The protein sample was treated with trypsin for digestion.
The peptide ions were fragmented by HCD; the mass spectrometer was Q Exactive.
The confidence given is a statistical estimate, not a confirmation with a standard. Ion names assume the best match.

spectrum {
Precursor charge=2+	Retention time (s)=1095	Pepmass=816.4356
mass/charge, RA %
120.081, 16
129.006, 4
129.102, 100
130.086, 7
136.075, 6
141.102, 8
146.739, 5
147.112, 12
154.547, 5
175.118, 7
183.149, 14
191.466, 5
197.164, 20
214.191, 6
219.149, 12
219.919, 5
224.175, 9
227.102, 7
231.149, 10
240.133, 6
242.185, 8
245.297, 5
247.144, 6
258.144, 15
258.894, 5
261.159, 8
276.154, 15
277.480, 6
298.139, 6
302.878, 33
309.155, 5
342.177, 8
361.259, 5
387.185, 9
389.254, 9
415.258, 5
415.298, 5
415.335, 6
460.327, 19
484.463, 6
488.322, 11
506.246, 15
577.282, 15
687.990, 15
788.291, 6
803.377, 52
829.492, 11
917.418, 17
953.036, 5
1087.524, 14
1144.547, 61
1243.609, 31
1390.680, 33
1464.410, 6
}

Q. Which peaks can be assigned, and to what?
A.
120.08: imm. F
129.10: y1-H2O
130.09: y1-NH3
147.11: y1
214.19: a2
219.15: int FV-CO
224.18: b2-H2O
227.10: int PE
242.19: b2
247.14: int FV
258.14: y2-H2O
261.16: int IF
276.15: y2
298.14: int PEA
342.18: int GGLN
361.26: a3
387.19: y3-H2O
389.25: b3
460.33: a4
488.32: b4
506.25: y4
577.28: y5
803.38: y7
829.49: b8
917.42: y8
1087.52: y10
1144.55: y11
1243.61: y12
1390.68: y13

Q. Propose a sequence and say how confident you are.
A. KIFVGGLNPEATEEK (confidence 0.99)

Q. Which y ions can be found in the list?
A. y1, y2, y4, y5, y7, y8, y10, y11, y12 and y13.

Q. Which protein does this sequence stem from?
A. Heterogeneous nuclear ribonucleoprotein A/B (Hnrnpab, Q99020), residues 160 to 174.